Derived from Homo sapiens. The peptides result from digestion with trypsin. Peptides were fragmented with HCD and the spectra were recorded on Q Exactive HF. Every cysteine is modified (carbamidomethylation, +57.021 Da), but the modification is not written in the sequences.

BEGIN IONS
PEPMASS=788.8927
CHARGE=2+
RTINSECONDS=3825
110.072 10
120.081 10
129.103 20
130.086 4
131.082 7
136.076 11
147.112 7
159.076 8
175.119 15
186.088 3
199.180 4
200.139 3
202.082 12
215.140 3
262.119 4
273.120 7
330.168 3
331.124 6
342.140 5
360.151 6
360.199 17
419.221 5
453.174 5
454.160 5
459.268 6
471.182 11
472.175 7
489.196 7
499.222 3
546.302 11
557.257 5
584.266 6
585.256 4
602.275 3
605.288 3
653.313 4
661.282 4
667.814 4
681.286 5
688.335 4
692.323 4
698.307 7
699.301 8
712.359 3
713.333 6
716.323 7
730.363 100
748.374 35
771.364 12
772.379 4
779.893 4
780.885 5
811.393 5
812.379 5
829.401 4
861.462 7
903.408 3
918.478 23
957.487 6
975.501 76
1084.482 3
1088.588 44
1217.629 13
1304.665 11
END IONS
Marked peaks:
  131.082 a2
  159.076 b2
  175.119 y1
  186.088 internal-AN
  202.082 internal-NS
  273.120 b3
  330.168 internal-SEL
  331.124 internal-NSE
  342.140 b4-H2O
  360.151 b4
  360.199 y3
  459.268 y4
  471.182 b5-H2O
  472.175 b5-NH3
  489.196 b5
  546.302 y5
  584.266 b6-H2O
  585.256 b6-NH3
  602.275 b6
  698.307 b8-H2O
  699.301 b8-NH3
  716.323 b8
  730.363 y6-H2O
  748.374 y6
  779.893 prec-H2O^2
  811.393 b9-H2O
  812.379 b9-NH3
  829.401 b9
  861.462 y7
  918.478 y8
  957.487 y9-H2O
  975.501 y9
  1088.588 y10
  1217.629 y11
  1304.665 y12
Best hit: SANSELGGIW[Oxidation]SVGQR - 90%
Monoisotopic mass: 1575.7641 Da
Share of listed intensity explained: 75%
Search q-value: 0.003
Source protein: COP9 signalosome complex subunit 8 (COPS8, Q99627)
Order not shown by the fragments: S1-A2, G13-Q14